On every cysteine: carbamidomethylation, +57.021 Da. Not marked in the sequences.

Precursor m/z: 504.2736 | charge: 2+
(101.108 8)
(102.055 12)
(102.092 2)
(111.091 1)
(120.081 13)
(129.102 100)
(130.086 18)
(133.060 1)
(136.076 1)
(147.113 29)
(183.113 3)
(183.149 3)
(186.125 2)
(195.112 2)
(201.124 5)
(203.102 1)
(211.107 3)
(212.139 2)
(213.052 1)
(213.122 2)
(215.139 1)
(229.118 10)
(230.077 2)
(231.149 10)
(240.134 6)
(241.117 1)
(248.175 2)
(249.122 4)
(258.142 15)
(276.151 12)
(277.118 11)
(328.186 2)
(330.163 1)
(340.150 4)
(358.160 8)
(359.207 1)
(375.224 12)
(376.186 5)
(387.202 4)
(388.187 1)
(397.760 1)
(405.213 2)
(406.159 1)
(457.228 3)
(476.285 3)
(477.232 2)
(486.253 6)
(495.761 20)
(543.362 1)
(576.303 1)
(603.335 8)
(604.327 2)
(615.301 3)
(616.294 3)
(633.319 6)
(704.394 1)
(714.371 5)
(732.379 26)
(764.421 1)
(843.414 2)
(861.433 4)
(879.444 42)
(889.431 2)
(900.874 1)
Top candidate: KFEVEVEK - 0.99
Error: -0.9 ppm | Intensity explained: 79% | Measured neutral mass: 1006.533 Da | Residues whose order the peaks leave open: F2-E3, V4-E5
Fragment annotation:
101.108 → a1
102.055 → Imm-E
120.081 → Imm-F
129.102 → y1-H2O
130.086 → y1-NH3
147.113 → y1
201.124 → int. EV-CO
211.107 → int. EV-H2O
229.118 → int. EV
248.175 → a2
249.122 → int. FE-CO
258.142 → y2-H2O
276.151 → y2
277.118 → int. FE
328.186 → int. VEV
340.150 → int. EVE-H2O
358.160 → int. EVE
375.224 → y3
376.186 → int. FEV
387.202 → b3-H2O
388.187 → b3-NH3
405.213 → b3
457.228 → int. EVEV
486.253 → y4-H2O
495.761 → parent-NH3++
603.335 → y5
616.294 → b5-NH3
633.319 → b5
861.433 → b7
879.444 → y7

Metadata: Protease for the digest: trypsin. Instrument and fragmentation method: Q Exactive HF, HCD.